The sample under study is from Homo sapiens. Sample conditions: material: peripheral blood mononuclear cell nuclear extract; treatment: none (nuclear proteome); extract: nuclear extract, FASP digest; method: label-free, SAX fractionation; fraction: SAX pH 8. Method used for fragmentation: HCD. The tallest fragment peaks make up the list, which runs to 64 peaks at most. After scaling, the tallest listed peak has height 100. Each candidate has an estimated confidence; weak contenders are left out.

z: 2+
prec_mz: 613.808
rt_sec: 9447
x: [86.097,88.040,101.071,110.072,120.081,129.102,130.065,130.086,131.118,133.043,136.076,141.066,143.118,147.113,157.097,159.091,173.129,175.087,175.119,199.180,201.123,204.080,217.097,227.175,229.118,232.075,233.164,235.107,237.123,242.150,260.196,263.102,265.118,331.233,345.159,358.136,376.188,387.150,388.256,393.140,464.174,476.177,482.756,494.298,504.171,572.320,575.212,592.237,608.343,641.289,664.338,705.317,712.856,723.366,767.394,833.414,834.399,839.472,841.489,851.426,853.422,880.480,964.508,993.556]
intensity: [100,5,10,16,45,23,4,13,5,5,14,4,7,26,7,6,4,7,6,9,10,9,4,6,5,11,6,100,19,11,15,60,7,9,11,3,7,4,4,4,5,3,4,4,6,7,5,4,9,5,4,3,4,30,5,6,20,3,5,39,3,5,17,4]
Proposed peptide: DFIQDNYALK (confident)
Monoisotopic mass: 1225.5979 Da
Neutral mass: 1225.601 Da
Order taken from the database: D1-F2
Fragment assignments: 86.097: imm(L/I) | 88.040: a1 | 101.071: imm(Q) | 120.081: imm(F) | 129.102: y1-H2O | 130.086: y1-NH3 | 136.076: imm(Y) | 147.113: y1 | 235.107: a2 | 242.150: internal IQ | 260.196: y2 | 263.102: b2 | 331.233: y3 | 358.136: internal QDN | 376.188: b3 | 393.140: internal DNY | 464.174: internal DNYA | 482.756: y8++ | 494.298: y4 | 608.343: y5 | 723.366: y6 | 833.414: y7-H2O | 834.399: y7-NH3 | 851.426: y7 | 964.508: y8